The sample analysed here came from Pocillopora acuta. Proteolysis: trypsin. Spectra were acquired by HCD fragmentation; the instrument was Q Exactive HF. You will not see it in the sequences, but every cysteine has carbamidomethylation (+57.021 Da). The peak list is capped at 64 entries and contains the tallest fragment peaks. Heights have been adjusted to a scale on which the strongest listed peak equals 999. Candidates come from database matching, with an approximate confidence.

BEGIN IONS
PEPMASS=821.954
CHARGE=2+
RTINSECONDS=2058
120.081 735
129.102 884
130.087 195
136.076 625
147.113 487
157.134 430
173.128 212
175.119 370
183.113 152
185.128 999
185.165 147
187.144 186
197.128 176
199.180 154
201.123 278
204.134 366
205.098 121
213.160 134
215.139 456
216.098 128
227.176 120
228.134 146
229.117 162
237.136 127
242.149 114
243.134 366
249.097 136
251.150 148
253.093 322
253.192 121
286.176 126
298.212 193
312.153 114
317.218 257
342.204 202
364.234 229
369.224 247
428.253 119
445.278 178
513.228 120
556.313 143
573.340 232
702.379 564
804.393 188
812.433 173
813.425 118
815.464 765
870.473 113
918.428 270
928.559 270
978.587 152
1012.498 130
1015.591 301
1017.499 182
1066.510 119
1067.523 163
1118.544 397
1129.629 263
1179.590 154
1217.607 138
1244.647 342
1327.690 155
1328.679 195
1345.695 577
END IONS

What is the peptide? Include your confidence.
1) IAITDNSIIEQQLGK (99%)

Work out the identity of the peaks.
y1-H2O 129.102; y1-NH3 130.087; y1 147.113; a2 157.134; internal-SI-CO 173.128; internal-SI-H2O 183.113; b2 185.128; internal-IT-CO 187.144; internal-IT-H2O 197.128; internal-II-CO 199.180; internal-SI 201.123; y2 204.134; internal-IT 215.139; internal-II 227.176; internal-QL 242.149; internal-IE 243.134; internal-AIT 286.176; b3 298.212; y3 317.218; y4-NH3 428.253; y4 445.278; y5-NH3 556.313; y5 573.340; y6 702.379; y7 815.464; y9 1015.591; y10 1129.629; y11 1244.647; y12-H2O 1327.690; y12-NH3 1328.679; y12 1345.695

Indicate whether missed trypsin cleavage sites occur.
None were missed.

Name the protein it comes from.
Large ribosomal subunit protein uL30 (pdam_00011277, A0A3M6TRG4, Pocillopora damicornis), residues 172 to 186; number of other genes with the same peptide: 1.

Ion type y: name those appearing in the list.
y1, y2, y3, y4, y5, y6, y7, y9, y10, y11 and y12.

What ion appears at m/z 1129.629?
Ion: y10. m/z: 1129.629. Corresponds to the last 10 residues (NSIIEQQLGK), charge 1+.